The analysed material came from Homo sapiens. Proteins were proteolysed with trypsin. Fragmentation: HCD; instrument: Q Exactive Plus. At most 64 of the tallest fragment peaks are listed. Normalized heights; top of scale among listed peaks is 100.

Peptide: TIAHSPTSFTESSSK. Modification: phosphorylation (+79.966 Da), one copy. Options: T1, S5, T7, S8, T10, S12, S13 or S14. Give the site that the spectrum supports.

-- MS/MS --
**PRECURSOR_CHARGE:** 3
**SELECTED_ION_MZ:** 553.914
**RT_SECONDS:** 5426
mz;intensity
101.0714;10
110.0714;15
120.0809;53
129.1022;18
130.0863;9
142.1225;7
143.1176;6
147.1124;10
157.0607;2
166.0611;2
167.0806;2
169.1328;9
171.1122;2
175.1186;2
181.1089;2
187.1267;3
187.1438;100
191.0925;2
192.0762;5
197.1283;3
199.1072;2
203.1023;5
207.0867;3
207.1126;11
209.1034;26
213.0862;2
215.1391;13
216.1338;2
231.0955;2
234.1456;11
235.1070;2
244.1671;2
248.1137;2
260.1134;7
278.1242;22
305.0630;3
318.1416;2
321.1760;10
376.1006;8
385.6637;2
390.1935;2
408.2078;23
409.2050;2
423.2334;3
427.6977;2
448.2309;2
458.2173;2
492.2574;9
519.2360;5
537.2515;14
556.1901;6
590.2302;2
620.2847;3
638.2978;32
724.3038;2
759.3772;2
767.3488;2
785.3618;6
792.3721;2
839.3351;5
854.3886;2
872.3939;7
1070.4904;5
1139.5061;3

b5 at 590.2302 and y10 at 1070.4904 can be matched with the modification on S5, but not with it on T7. Judged by b5 at 590.2302, y8 at 872.3939 and y10 at 1070.4904, the fit is to S5 and not to S8. Agreement with b2 at 215.1391 and b4 at 423.2334 is found for S5 but not for T1. The modification lies on S5, hence TIAHS[+79.9663]PTSFTESSSK.

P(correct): 0.99
Interpreted peaks:
| m/z | ion |
|---|---|
| 187.1438 | a2 |
| 120.0809 | imm(F) |
| 638.2978 | y6 |
| 209.1034 | internal AH |
| 408.2078 | y4 |
| 129.1022 | y1-H2O |
| 110.0714 | imm(H) |
| 537.2515 | y5 |
| 215.1391 | b2 |
| 207.1126 | internal SF-CO |
| 234.1456 | y2 |
| 321.1760 | y3 |
| 147.1124 | y1 |
| 492.2574 | b5-H3PO4 |
| 130.0863 | y1-NH3 |
| 376.1006 | internal AHS[+79.9663] |
| 872.3939 | y8 |
| 785.3618 | y7 |
| 1070.4904 | y10 |
| 203.1023 | internal TE-CO |
| 519.2360 | y5-H2O |
| 197.1283 | b2-H2O |
| 423.2334 | b4 |
| 1139.5061 | y11-H3PO4 |
| 620.2847 | y6-H2O |
| 305.0630 | internal HS[+79.9663] |
| 181.1089 | internal AH-CO |
| 231.0955 | internal TE |
| 216.1338 | y2-H2O |
| 171.1122 | internal PT-CO |
| 854.3886 | y8-H2O |
| 213.0862 | internal TE-H2O |
| 235.1070 | internal SF |
| 390.1935 | y4-H2O |
| 590.2302 | b5 |
| 427.6977 | y8-H2O(2+) |
| 385.6637 | b7-H2O(2+) |
| 767.3488 | y7-H2O |
| 199.1072 | internal PT |